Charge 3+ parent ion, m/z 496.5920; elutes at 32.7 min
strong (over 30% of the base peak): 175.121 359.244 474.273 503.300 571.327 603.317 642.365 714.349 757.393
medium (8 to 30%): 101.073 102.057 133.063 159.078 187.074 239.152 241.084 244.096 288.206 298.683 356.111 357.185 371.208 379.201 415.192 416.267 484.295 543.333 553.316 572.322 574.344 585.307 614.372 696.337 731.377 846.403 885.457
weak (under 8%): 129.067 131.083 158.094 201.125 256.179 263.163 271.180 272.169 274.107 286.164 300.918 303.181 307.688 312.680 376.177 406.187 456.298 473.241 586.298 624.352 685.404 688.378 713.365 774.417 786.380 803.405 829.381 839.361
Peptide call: VRDLSADQEDAIR
Estimated confidence: 0.99
Elemental formula: C60H102N20O24; Calculated mass: 1486.7376 Da; Mass error: +11.1 ppm; Explained intensity: 80%; Protein: Small ribosomal subunit protein uS13 (rpsM, A0AB35FZL1); Species: Leuconostoc gelidum; Order not shown by the fragments: V1-R2
Fragment assignments:
y1: 175.12
y2: 288.21
y3: 359.24
y4: 474.27
y5: 603.32
y6: 731.38
y7: 846.40
b2: 256.18
b3: 371.21
b4: 484.30
b5: 571.33
b5(2+): 286.16
b6: 642.37
b7: 757.39
b7(2+): 379.20
b8: 885.46
y1-17: 158.09
y2-17: 271.18
y5-18: 585.31
y6-18: 713.37
y6-17: 714.35
y6-18(2+): 357.19
y7-17: 829.38
y7-17(2+): 415.19
b2-17: 239.15
b5-18: 553.32
b6-18: 624.35
b6-18(2+): 312.68
a4: 456.30
a5: 543.33
a6: 614.37
internal SA-28: 131.08
internal SA: 159.08
internal AD: 187.07
internal LS: 201.13
internal DQ: 244.10
internal SAD: 274.11
Q immonium: 101.07
E immonium: 102.06

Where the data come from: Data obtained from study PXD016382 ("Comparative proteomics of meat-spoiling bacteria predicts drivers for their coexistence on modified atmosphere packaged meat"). Sample conditions: material: bacterial cells; medium: meat simulation medium; time: exponential growth phase. Cleaved with trypsin. Acquisition details: instrument Q Exactive HF-X, fragmentation HCD.